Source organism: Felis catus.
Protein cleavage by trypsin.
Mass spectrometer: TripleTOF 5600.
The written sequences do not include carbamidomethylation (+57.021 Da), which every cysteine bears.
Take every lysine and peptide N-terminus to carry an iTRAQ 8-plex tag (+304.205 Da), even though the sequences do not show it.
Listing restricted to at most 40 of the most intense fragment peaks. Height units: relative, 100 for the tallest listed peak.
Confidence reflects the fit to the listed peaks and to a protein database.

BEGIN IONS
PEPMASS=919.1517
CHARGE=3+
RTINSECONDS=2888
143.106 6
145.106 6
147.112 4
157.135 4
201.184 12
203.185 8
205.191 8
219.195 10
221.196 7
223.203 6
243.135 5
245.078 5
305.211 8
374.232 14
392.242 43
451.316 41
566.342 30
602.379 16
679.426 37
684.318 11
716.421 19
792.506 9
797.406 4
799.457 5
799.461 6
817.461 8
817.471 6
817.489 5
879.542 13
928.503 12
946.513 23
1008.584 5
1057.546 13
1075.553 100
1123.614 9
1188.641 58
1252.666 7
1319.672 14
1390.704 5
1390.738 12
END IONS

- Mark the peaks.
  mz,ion
451.316,y1
566.342,y2
679.426,y3
792.506,y4
879.542,y5
1008.584,y6
1123.614,y7
1252.666,y8
392.242,b1
602.379,b3
716.421,b4
817.471,b5
946.513,b6
1075.553,b7
1188.641,b8
1319.672,b9
1390.704,b10
799.461,b5-H2O
928.503,b6-H2O
1057.546,b7-H2O
243.135,internal EL
245.078,internal ED
684.318,internal PLNTEE
305.211,cleaved tag

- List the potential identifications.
  SPLNTEELMAIEDESILDK, high, 99%

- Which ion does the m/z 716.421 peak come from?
  m/z 716.421 = b4; the first 4 residues (SPLN), charge 1+.